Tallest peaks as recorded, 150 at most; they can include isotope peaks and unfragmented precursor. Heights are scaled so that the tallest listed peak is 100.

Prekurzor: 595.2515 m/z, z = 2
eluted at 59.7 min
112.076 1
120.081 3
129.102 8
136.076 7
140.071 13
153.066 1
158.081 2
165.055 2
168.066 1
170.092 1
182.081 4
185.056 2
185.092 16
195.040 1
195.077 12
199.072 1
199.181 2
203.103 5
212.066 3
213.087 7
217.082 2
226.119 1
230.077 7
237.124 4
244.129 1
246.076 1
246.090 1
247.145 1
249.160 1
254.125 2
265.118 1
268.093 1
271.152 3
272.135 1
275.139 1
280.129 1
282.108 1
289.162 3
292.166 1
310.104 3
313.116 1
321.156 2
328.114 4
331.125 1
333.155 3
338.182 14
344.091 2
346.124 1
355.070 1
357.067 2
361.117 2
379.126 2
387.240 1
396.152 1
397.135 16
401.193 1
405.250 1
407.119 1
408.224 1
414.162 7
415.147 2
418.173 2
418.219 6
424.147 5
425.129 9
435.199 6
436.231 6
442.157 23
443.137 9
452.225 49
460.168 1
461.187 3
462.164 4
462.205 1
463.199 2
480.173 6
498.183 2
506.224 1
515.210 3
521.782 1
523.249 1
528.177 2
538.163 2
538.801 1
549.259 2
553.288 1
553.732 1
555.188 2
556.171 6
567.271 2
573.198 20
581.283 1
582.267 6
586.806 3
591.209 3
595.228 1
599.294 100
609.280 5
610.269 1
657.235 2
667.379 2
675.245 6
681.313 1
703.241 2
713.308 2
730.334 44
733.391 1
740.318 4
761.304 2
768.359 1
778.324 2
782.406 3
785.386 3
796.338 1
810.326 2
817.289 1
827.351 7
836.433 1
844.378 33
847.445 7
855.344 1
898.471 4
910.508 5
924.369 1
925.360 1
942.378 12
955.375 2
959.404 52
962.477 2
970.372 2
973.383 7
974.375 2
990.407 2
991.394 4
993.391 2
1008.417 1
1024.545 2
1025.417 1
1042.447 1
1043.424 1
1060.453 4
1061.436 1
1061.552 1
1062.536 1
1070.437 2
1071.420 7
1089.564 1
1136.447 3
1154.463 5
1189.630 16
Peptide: ETDNMFNRY (high, 99%)
Chemical formula: C50H72N14O18S; Theoretical neutral mass: 1188.4870 Da; Precursor error: +1.2 ppm; Intensity explained: 59%; Backbone bonds with an ion: 8 of 8; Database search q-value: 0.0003; From protein: Beta-mannosidase (MANBA, O00462); Species: Homo sapiens; Neutral mass: 1188.488 Da
What each peak is: F immonium (120.081); Y immonium (136.076); y1 (182.081); internal TD-H2O (199.072); a2 (203.103); b2-H2O (213.087); internal TD (217.082); internal DN (230.077); internal NM (246.090); internal NR (271.152); internal TDN-H2O (313.116); y2-NH3 (321.156); b3-H2O (328.114); internal TDN (331.125); y2 (338.182); b3 (346.124); internal DNM (361.117); internal FNR (418.219); y3-NH3 (435.199); b4-H2O (442.157); b4-NH3 (443.137); y3 (452.225); b4 (460.168); internal TDNM (462.164); internal MFNR (549.259); b5-H2O (573.198); y4-H2O (581.283); y4-NH3 (582.267); b5 (591.209); y4 (599.294); y5-NH3 (713.308); y5 (730.334); y6-NH3 (827.351); y6 (844.378); y7-NH3 (942.378); y7 (959.404); b8-H2O (990.407); b8-NH3 (991.394); b8 (1008.417); y8-H2O (1042.447); y8-NH3 (1043.424); y8 (1060.453)
Probably mixed in: KYLYVDKNF (2+, m/z 595.32): y2 (280.129); b2 (292.166); b3 (405.250); y3 (408.224); y4 (523.249); b5 (667.379); b6 (782.406); y6 (785.386); y7 (898.471); b7 (910.508); b8 (1024.545)

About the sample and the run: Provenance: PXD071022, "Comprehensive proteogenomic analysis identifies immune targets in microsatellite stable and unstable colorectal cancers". Species sampled: Homo sapiens. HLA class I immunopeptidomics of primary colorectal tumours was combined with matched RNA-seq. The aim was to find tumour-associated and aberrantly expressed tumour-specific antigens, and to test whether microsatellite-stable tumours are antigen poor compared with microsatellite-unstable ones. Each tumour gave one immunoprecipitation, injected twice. Sample details: material: primary tumor tissue (colon); clinical group: colorectal adenocarcinoma; extract: HLA class I peptides (W6/32 immunoprecipitation). No protease was added before measurement. Instrument | Orbitrap Ascend.